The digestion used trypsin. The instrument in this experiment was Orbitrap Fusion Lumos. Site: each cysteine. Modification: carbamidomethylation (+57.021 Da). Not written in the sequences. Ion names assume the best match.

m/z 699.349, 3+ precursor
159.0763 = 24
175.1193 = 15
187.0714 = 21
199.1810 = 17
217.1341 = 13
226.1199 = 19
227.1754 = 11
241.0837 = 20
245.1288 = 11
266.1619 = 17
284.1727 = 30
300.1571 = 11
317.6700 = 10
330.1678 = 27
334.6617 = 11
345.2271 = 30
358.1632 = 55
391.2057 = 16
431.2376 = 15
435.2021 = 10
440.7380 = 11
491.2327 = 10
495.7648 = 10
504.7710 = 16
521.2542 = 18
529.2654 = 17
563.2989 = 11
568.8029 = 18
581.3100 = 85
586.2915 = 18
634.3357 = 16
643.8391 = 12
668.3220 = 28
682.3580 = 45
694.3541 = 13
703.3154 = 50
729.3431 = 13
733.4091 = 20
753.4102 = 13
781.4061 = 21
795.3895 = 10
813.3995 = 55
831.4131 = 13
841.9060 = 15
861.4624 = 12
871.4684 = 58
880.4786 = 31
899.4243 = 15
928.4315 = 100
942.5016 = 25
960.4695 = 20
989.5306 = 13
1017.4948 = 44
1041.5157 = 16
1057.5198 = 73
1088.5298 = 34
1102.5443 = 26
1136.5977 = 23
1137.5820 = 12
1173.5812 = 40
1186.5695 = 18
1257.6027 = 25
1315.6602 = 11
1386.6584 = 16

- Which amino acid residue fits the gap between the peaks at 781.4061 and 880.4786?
  The observed gap, 99.0725, agrees with the residue mass of valine (V), 99.0684.

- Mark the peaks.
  {"217.1341": "a2+", "245.1288": "b2+", "266.1619": "y2-H2O+", "284.1727": "y2+", "334.6617": "b6++", "391.2057": "b7++", "435.2021": "int PAEH", "440.7380": "b8++", "495.7648": "b9-H2O++", "504.7710": "b9++", "521.2542": "int PSAQH", "563.2989": "y5-H2O+", "568.8029": "b11++", "581.3100": "y5+", "634.3357": "int PSAQHL", "668.3220": "b6+", "682.3580": "y6+", "753.4102": "a7+", "781.4061": "b7+", "795.3895": "y7-H2O+", "813.3995": "y7+", "880.4786": "b8+", "960.4695": "y8+", "1017.4948": "y9+", "1088.5298": "y10+", "1136.5977": "b11+", "1315.6602": "y12+"}

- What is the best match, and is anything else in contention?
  {"FPSAQHLVQAGFMTPAEHK": "confident"}

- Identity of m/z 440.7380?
  The peak at m/z 440.7380 is assigned to b8++, which represents the first 8 residues (FPSAQHLV), charge 2+.

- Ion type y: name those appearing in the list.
  y2, y5, y6, y7, y8, y9, y10 and y12.

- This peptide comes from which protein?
  Bestrophin-1 (BEST1, O76090), residues 151 to 169.